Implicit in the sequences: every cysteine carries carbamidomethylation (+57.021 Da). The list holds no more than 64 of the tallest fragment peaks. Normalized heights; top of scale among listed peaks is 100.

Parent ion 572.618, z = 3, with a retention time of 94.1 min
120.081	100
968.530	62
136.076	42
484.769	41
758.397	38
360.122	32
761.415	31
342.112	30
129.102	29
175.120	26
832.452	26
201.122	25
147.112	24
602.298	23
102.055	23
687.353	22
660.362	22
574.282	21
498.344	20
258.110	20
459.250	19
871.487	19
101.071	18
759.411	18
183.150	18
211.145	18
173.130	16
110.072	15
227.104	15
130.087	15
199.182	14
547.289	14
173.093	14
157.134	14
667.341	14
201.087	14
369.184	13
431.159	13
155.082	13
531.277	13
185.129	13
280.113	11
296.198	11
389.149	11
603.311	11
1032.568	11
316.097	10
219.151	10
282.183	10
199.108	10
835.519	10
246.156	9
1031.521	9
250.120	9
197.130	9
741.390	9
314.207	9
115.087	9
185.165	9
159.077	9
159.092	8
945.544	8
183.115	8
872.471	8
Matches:
1) ETM(ox)AADIPLAIDHFR	99%
Monoisotopic mass: 1714.8349 Da
Share of listed intensity explained: 39%
Bonds covered: 7 of 14
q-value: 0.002
Measured neutral mass: 1714.832 Da
Order taken from the database: E1-I7, H13-F14
Ion assignments: 102.055 is a1, 110.072 is immonium H, 120.081 is immonium F, 175.120 is y1, 258.110 is int. AAD, 282.183 is int. PLA, 360.122 is b3-H2O, 431.159 is b4-H2O, 459.250 is y3, 484.769 is y8^2+, 574.282 is y4, 687.353 is y5, 758.397 is y6, 871.487 is y7, 968.530 is y8

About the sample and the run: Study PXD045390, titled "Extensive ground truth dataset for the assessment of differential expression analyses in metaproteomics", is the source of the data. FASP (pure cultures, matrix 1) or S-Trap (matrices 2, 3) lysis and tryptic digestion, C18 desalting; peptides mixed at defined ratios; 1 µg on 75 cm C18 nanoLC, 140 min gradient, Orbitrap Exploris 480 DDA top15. The protein sample was treated with trypsin for digestion. Instrument: Orbitrap Exploris 480; fragmentation: HCD.